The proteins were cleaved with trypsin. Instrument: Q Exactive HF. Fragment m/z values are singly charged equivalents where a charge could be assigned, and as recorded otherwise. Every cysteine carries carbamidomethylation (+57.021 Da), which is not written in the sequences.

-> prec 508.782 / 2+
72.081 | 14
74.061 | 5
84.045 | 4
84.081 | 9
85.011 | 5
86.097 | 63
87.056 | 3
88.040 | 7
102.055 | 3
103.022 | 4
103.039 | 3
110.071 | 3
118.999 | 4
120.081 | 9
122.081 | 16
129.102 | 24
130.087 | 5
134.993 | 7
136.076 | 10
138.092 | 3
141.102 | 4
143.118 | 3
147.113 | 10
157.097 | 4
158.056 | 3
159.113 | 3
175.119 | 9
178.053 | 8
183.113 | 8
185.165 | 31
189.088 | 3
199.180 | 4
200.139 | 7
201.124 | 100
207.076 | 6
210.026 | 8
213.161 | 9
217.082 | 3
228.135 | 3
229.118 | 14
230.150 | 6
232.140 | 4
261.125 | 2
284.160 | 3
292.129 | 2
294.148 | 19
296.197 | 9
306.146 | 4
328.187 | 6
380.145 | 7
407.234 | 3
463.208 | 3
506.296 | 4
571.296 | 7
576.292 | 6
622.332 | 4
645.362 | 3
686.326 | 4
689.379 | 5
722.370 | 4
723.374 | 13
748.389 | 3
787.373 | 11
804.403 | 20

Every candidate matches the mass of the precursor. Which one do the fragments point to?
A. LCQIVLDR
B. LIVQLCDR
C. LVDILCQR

Selected: C, LVDILCQR. The number of matched b and y ions is 1 for A, 1 for B and 7 for C.

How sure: 98%
Ion assignments: 175.119 -> y1; 463.208 -> y3; 576.292 -> y4; 689.379 -> y5; 804.403 -> y6; 213.161 -> b2; 328.187 -> b3; 787.373 -> y6-NH3; 185.165 -> a2; 72.081 -> imm(V); 84.045 -> imm(Q-NH3); 86.097 -> imm(L/I); 88.040 -> imm(D)